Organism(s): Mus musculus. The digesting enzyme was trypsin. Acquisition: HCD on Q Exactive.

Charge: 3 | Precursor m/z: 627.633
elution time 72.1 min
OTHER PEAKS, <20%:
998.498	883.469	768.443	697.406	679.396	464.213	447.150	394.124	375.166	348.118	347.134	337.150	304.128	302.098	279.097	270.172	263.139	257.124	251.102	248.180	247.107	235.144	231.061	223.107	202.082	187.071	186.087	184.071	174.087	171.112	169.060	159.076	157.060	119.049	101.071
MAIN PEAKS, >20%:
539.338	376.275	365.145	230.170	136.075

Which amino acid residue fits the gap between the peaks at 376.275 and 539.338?
gap=163.063; residue=tyrosine (Y); residue mass=163.063

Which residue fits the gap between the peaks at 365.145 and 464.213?
Difference 99.068, in line with valine (V) (residue mass 99.068).

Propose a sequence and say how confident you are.
1. NSYVAGQYDDAASYK[TMT6plex], secure

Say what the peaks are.
376.275 is y1+, 539.338 is y2+, 270.172 is y2++, 697.406 is y4+, 768.443 is y5+, 883.469 is y6+, 998.498 is y7+, 202.082 is b2+, 365.145 is b3+, 464.213 is b4+, 679.396 is y4-H2O+, 184.071 is b2-H2O+, 347.134 is b3-H2O+, 348.118 is b3-NH3+, 174.087 is a2+, 337.150 is a3+, 159.076 is internal AS, 171.112 is internal VA, 186.087 is internal GQ, 187.071 is internal DA, 223.107 is internal SY-CO, 231.061 is internal DD, 235.144 is internal YV-CO, 251.102 is internal SY, 257.124 is internal AGQ, 263.139 is internal YV, 279.097 is internal YD, 302.098 is internal DDA, 394.124 is internal YDD, 101.071 is immonium Q, 136.075 is immonium Y, 230.170 is whole tag

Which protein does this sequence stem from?
Glucose-6-phosphate 1-dehydrogenase X (G6pdx, Q00612), residues 105 to 119.